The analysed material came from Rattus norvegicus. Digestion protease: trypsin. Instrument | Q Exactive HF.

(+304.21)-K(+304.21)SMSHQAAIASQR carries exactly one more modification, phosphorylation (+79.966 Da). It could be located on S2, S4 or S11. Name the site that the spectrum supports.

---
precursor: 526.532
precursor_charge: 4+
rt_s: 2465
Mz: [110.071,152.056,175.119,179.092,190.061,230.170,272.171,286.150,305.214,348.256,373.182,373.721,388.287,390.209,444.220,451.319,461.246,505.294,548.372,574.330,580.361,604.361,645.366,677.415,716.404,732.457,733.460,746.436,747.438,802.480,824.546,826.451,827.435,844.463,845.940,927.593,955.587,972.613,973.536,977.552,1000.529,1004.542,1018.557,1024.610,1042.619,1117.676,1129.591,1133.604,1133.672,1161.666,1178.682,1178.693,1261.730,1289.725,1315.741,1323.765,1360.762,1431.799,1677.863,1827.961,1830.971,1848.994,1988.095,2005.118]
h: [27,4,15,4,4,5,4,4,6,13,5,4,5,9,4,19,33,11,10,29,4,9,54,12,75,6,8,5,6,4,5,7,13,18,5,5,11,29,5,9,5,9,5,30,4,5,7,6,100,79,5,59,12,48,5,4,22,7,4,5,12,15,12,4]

It sits on S4: (+304.21)-K(+304.21)SMS(+79.97)HQAAIASQR. Fits S4, not S2: b2+ at 824.546 and b3+ at 955.587. The evidence from y4+ at 461.246, y5+ at 574.330 and y8+ at 844.463 fits S4 and not S11.

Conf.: secure
Fragment ions:
b5-H3PO4+: 1161.666
y7+: 716.404
y6+: 645.366
b6-H3PO4+: 1289.725
y4+: 461.246
b4-H3PO4+: 1024.610
y5+: 574.330
H immonium: 110.071
b7-H3PO4+: 1360.762
y8+: 844.463
y1+: 175.119
y8-NH3+: 827.435
b3+: 955.587
y3+: 390.209
b8-H3PO4+: 1431.799
y8-H2O+: 826.451
whole tag: 305.214
a3+: 927.593
b2+: 824.546
y3-NH3+: 373.182
y4-NH3+: 444.220
y2-NH3+: 286.150